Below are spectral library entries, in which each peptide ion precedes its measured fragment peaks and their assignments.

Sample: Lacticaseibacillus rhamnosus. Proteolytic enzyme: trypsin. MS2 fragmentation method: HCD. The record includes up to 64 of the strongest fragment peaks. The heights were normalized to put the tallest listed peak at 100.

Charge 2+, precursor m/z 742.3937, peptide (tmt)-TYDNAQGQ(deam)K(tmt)
122.815 7
122.825 8
122.834 7
122.839 6
151.636 7
176.159 6
188.160 5
190.368 10
191.913 11
191.923 5
191.940 7
228.882 10
228.897 10
230.170 45 whole tag
248.636 6
250.626 6
250.659 13
250.674 5
250.699 7
331.218 10 b1+
331.366 6
341.173 5
376.276 15 y1+
487.340 14
491.281 16
491.328 9
494.278 8 b2+
505.317 7 y2+
562.338 10 y3+
609.307 27 b3+
634.636 5
674.409 7
700.905 7
708.908 11
709.409 18
709.912 100
720.388 5
723.350 7 b4+
732.905 7
733.393 7 precursor-H2O++
733.879 22 precursor-NH3++
761.423 8
761.505 8
767.541 5
767.602 7
767.691 11
767.818 8
794.389 7 b5+
875.477 23 y6+
990.503 7 y7+
1108.509 5 b8+
1153.564 12 y8+
1161.435 6
1254.615 8
1261.683 8
1308.636 8
1309.628 12
1324.677 5
1325.476 9
1325.663 31
1326.655 75
1353.634 6
1353.806 6
1411.361 6
Confidence: high

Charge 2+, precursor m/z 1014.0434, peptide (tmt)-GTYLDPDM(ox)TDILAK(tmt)
116.932 3
122.801 4
122.810 5
122.821 4
150.429 3
151.582 3
151.637 4
190.354 4
190.370 4
191.866 4
191.876 4
191.893 8
191.916 5
191.945 3
228.890 16
230.170 15 whole tag
250.628 6
287.988 3
341.148 3
376.276 11 y1+
388.240 5 b2+
447.313 10 y2+
487.261 4
487.329 5
487.368 3
487.415 3
491.133 3
491.243 11
491.333 3
551.305 12 b3+
560.399 9 y3+
636.391 5 a4+
664.388 11 b4+
673.485 12 y4+
707.427 4
761.470 8
761.639 3
767.380 4
767.517 6
767.612 8
767.783 4
779.414 67 b5+
788.509 5 y5+
972.590 6 y7-CH4SO+
982.044 55 precursor-CH4SO++
982.545 100 precursor-CH4SO++ isotope
982.675 5
991.495 7 b7+
1005.540 6
1161.062 3
1184.674 26 y9-CH4SO+
1248.673 11 y9+
1325.277 3
1325.458 5
1353.710 5
1354.579 3
1355.600 3
1645.590 4
1671.995 3
1805.942 6
1806.949 8
1869.969 3
1870.958 5
2032.328 4
Confidence: high

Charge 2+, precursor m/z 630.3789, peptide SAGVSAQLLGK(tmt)
110.071 8
122.838 9
122.846 6
150.365 7
151.653 9
159.076 21 b2+
190.308 6
191.926 7
191.936 13
216.098 41 b3+
228.884 9
228.898 9
230.170 39 whole tag
244.129 7 internal GVS
248.568 7
250.693 13
273.212 5
287.135 12 internal SAQ
287.172 23 a4+
297.156 6 b4-H2O+
315.166 9 b4+
315.260 6
325.712 6
329.240 5
331.367 6
334.227 9
341.226 5
356.156 16
376.246 11
376.276 43 y1+
389.742 18
390.243 35
400.220 6 internal SAQL
410.204 5
425.280 10
425.781 12
432.296 6
433.297 100 y2+
433.331 7
439.276 9
439.778 20
457.338 5
475.296 11
477.324 7
487.152 5
487.195 11
491.332 9
491.374 9
534.345 14
546.381 76 y3+
659.467 47 y4+
761.188 5
761.264 8
767.689 12
767.784 17
770.499 14 y5-NH3+
787.529 26 y5+
858.560 19 y6+
878.548 5
945.591 27 y7+
1031.093 5
1104.646 13
1161.327 5
1180.489 5
Confidence: high

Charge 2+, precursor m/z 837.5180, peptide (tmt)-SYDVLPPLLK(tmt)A
122.820 13
122.826 13
122.850 7
150.389 7
150.704 8
150.753 8
151.616 7
151.631 11
151.639 9
151.652 12
177.131 7
186.736 8
190.327 8
191.889 16
191.911 22
191.922 10
191.941 12
216.336 8
228.891 36
230.171 23 whole tag
250.629 9
250.663 25
292.917 7
308.198 7 internal LPP
317.202 11 b1+
328.500 7
434.797 10
447.314 23 y2+
452.272 8 a2+
487.229 15
491.189 9
491.283 25
561.400 11
595.293 84 b3+
653.129 7
694.363 51 b4+
711.463 10
761.301 19
761.385 9
767.458 10
767.636 39
767.873 10
770.534 23 y5+
779.450 11 a5+
807.446 70 b5+
867.589 69 y6+
868.591 100
980.673 12 y7+
981.673 21
1166.246 10
1262.371 8
1325.504 14
1515.923 9
1516.890 12
1517.899 17
1671.366 12
Confidence: high

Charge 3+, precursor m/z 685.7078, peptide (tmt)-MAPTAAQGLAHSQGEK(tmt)
110.071 80 imm. H
122.823 42
122.829 29
122.833 39
122.847 36
122.860 27
150.393 33
151.634 35
151.648 31
151.667 37
165.502 28
190.313 28
190.335 29
191.902 50
191.914 41
191.933 52
191.949 36
228.882 45
228.897 51
230.171 43 whole tag
248.596 31
250.646 32
250.664 42
250.678 50
250.717 37
272.974 29
386.716 42
432.248 40 b2+
448.740 35 y6-H2O++
457.748 58 y6++
479.254 27
479.757 30
487.245 68
487.310 27 y2-H2O+
491.222 33
491.361 64
491.415 33
562.335 44 y3+
679.707 43 precursor-H2O+++
680.039 65 precursor-NH3+++
683.363 30 b12++
690.398 35 y4+
701.384 59 b5+
761.287 54
763.459 28
767.513 34
767.678 100
767.773 53
767.895 49
772.419 38 b6+
777.431 73 y5+
914.493 36 y6+
949.493 50
957.505 33 b8+
1042.611 32
1070.587 35 b9+
1141.615 46 b10+
1325.332 38
1325.507 46
1353.449 50
1419.160 32
1458.173 33
1671.598 32
2032.318 43
Confidence: high